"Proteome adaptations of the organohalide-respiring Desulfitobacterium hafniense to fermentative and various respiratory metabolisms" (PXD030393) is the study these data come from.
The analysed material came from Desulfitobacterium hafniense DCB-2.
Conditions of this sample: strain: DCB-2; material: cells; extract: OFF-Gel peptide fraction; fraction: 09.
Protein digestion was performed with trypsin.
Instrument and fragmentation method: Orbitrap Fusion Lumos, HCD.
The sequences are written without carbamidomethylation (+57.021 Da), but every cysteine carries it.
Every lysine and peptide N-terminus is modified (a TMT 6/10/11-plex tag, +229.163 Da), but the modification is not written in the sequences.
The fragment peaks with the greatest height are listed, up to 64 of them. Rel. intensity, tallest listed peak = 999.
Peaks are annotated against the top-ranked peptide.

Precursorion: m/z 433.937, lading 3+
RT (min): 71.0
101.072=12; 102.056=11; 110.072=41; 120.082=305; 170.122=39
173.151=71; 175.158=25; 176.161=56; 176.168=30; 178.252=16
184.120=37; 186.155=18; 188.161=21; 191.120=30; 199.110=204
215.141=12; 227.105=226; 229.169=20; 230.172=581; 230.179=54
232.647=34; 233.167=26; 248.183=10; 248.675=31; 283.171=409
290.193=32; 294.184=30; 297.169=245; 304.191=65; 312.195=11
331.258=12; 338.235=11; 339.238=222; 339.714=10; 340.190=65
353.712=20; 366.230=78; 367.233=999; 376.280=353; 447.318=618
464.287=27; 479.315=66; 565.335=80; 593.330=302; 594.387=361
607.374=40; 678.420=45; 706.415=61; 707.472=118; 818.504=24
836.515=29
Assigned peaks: y1 = 376.280 | y2 = 447.318 | y3 = 594.387 | y4 = 707.472 | y5 = 836.515 | b1 = 367.233 | b1++ = 184.120 | b2 = 464.287 | b2++ = 232.647 | b3 = 593.330 | b3++ = 297.169 | b4 = 706.415 | b4++ = 353.712 | y5-H2O = 818.504 | a1 = 339.238 | a3 = 565.335 | a4 = 678.420 | internal PE-CO = 199.110 | internal PE = 227.105 | internal PEL = 340.190 | Imm-E = 102.056 | Imm-H = 110.072 | Imm-F = 120.082 | cleaved tag = 230.172
Sequences that fit:
  HPELFAK - near certain, 99%
Modifications: only the fixed ones
Molecular formula: C56[13C]8H100N12[15N]2O14
Calculated mass: 1298.7753 Da
Backbone bonds with an ion: 6 of 6
Species: Desulfitobacterium hafniense
Order not shown by the fragments: none